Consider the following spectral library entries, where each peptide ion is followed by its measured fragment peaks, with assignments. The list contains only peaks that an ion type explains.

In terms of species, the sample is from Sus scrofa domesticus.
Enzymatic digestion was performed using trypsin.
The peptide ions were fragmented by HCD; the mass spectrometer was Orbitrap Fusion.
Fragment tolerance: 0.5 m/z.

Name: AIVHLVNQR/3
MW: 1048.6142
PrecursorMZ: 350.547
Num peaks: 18
157.08 79 y_1-H2O or a_2
175.06 42 y_1
185.15 21 b_2
209.13 24 y_3^2+
286.13 23 y_2-NH3
303.18 14 y_2
383.49 31 y_6^2+
400.22 15 y_3-NH3
401.23 5 y_3-NH3 M+1
417.21 24 y_3
418.27 5 y_3 M+1
421.24 3 b_4
516.34 71 y_4
517.30 20 y_4 M+1
629.36 100 y_5
630.38 37 y_5 M+1
766.44 15 y_6
767.41 5 y_6 M+1
Probability correct: 0.99

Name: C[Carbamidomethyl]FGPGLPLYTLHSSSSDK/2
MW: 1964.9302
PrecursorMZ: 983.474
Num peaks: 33
136.11 8 imm Y
147.16 9 y_1
262.30 7 y_2
280.22 27 a_2
308.24 16 b_2
332.25 7 y_3-NH3
365.16 24 b_3
436.40 7 y_4
444.41 10 b_4-H2O
472.46 18 y_9-H2O^2+
491.40 7 a_5
501.43 9 b_5-H2O
505.32 5 y_5-H2O
519.37 16 b_5
523.55 12 y_5
604.46 43 a_6
610.42 24 y_6
611.49 7 y_6 M+1
614.49 11 b_6-H2O
619.61 10 y_11^2+
632.44 35 b_6
668.22 28 y_12^2+
701.53 5 a_7
724.67 6 y_13^2+
729.59 10 b_7
747.57 35 y_7
748.46 9 y_7 M+1
860.70 15 y_8
961.69 18 y_9
962.66 6 y_9 M+1
1124.85 23 y_10
1335.00 100 y_12
1336.06 65 y_12 M+1
Probability correct: 0.99